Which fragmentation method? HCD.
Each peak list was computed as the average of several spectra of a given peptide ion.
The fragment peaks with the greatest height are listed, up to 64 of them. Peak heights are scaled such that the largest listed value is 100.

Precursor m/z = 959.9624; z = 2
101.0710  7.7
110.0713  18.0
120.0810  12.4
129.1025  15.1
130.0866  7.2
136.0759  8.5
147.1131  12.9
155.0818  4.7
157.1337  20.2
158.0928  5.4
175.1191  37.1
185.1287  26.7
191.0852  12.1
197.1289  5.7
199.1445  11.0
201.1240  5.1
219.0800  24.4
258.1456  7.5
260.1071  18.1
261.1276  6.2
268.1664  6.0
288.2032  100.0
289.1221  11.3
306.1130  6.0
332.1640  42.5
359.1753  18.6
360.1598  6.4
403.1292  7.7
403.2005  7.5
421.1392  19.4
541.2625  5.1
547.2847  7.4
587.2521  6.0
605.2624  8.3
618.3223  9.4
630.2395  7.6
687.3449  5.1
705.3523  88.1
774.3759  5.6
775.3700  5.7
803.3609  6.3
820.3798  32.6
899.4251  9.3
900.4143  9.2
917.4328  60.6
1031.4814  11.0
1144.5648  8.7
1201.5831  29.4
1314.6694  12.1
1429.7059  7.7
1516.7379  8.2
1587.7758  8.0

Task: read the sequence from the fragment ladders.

Neutral mass 1917.910 Da (precursor m/z 959.9624, 2+).

The y series is read from the C-terminus and starts from water plus a proton (19.018):
y1 175.1191: +156.1013 = R
y2 288.2032: +113.0841 = L/I
y ion 547.2847: +259.0815 = a gap (could be M + Q, in either order)
y ion 618.3223: +71.0376 = A
y ion 705.3523: +87.0300 = S
y ion 820.3798: +115.0275 = a mass that would fit D
y ion 917.4328: +97.0530 = P
y ion 1031.4814: +114.0486 = N
y ion 1144.5648: +113.0834 = L/I
y ion 1201.5831: +57.0183 = G
y ion 1314.6694: +113.0863 = L/I
y ion 1587.7758: +273.1064 = a gap (could be S + W, in either order)
MH+ minus the last y ion: 331.14 = a gap that this step does not resolve

Here is the b series, read from the N-terminus and starting from a proton (1.007):
b2 185.1287: +184.1214 = a gap (could be A + L/I, in either order)
b3 332.1640: +147.0353 = M(+15.99)
b4 403.2005: +71.0365 = A
b6 605.2624: +202.0619 = a gap (could be A + M, or C + V, or D + S, in either order)
b8 775.3700: +170.1076 = a gap (could be A + V, or G + L/I, in either order)

Sequence with mass gaps: <gap 184.1214>M[+15.9949]A<gap 202.0619>LGLNP<gap 115.0275>SA<gap 259.0815>LR. L = Leu or Ile.

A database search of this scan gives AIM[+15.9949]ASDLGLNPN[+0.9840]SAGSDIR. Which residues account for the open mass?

AI accounts for the 184.1214 gap (calc. 184.121).
SD accounts for the 202.0619 gap (calc. 202.059).
N[+0.9840] accounts for the 115.0275 gap (calc. 115.027).
GSD accounts for the 259.0815 gap (calc. 259.080).
Peptide mass: 1917.910 Da (calculated).

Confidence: 99%
Assignments:
157.1337,a2
158.0928,y1-NH3
175.1191,y1
185.1287,b2
191.0852,int(M[+15.9949]A-CO)
219.0800,int(M[+15.9949]A)
261.1276,int(IM[+15.9949])
268.1664,b3-CH4SO
288.2032,y2
306.1130,int(M[+15.9949]AS)
332.1640,b3
403.2005,b4
421.1392,int(M[+15.9949]ASD)
541.2625,b6-CH4SO
547.2847,y5
587.2521,b6-H2O
605.2624,b6
618.3223,y6
687.3449,y7-H2O
705.3523,y7
775.3700,b8
803.3609,y8-NH3
820.3798,y8
899.4251,y9-H2O
900.4143,y9-NH3
917.4328,y9
1031.4814,y10
1144.5648,y11
1201.5831,y12
1314.6694,y13
1587.7758,y16